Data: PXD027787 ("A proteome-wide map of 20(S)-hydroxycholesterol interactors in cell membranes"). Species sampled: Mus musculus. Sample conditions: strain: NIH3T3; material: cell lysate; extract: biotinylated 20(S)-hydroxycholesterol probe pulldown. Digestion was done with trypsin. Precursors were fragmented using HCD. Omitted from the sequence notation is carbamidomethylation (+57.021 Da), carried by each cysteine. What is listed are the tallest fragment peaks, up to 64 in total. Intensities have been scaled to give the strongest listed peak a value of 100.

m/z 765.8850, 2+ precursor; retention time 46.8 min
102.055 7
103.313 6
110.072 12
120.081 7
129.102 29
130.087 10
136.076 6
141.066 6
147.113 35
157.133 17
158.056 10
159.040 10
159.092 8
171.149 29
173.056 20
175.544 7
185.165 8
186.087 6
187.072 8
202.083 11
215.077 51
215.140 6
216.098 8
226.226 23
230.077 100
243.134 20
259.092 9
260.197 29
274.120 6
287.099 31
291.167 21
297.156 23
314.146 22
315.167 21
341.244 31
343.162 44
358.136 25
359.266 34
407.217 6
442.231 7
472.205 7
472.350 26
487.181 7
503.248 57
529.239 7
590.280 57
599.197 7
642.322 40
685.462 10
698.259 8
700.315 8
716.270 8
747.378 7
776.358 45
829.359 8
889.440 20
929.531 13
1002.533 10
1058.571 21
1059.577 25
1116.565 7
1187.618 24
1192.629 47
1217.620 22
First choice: [Carbamyl]-GGGVTNLLWSPDGSK
How sure: high, 90%
Modifications: carbamylation on the N-terminus | Elemental formula: C66H103N19O23 | Precursor error: +5.2 ppm | Matched intensity: 39% | Cleavages seen: 11 of 14 | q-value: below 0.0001 | Protein match: Aladin (Aaas, P58742) | Protein positions: 287-301
Fragment ions:
| m/z | ion |
|---|---|
| 503.248 | y5 |
| 590.280 | y6 |
| 215.077 | b3 |
| 776.358 | y7 |
| 642.322 | b7 |
| 147.113 | y1 |
| 129.102 | y1-18 |
| 297.156 | internal VTN-18 |
| 314.146 | b4 |
| 1217.620 | y11 |
| 315.167 | internal VTN |
| 291.167 | y3 |
| 889.440 | y8 |
| 158.056 | b2 |
| 130.087 | y1-17 |
| 1002.533 | y9 |
| 159.092 | imm. W |
| 1116.565 | y10 |
| 529.239 | b6 |